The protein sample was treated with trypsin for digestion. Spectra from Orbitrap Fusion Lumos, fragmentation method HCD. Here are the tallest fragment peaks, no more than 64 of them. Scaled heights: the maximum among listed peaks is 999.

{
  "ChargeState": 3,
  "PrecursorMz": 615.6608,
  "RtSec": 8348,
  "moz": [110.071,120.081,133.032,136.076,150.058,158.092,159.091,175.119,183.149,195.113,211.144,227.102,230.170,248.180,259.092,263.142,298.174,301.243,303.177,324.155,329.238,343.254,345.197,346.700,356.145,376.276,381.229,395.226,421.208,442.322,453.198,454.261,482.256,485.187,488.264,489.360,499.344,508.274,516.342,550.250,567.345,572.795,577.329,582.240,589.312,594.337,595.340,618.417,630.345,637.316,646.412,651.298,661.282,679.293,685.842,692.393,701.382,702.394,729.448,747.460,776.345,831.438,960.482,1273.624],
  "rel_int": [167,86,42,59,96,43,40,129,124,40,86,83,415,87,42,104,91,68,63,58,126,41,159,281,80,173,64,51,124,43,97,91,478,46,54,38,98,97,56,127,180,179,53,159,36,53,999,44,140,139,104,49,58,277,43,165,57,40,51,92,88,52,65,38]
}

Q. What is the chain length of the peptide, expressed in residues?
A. The peptide is 14 residues long.

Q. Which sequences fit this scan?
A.
1. [+229.1629]-DHLPPPEEEPLVLM | 0.99

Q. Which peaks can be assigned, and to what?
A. y1 150.058, y2 263.142, b1 345.197, b2 482.256, b3 595.340, b3^2 298.174, b4 692.393, b4^2 346.700, b5^2 395.226, b7^2 508.274, b8^2 572.795, b9 1273.624, b9^2 637.316, b10^2 685.842, b3-H2O 577.329, a2 454.261, a3 567.345, int LP-CO 183.149, int PP 195.113, int LP 211.144, int PE 227.102, int EE 259.092, int PPE 324.155, int PEE 356.145, int PPPE 421.208, int PPEE 453.198, int PEEE 485.187, int PPPEE 550.250, int PPEEE 582.240, int PPPEEE 679.293, immonium H 110.071, cleaved tag 230.170

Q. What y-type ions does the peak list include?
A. y1 and y2.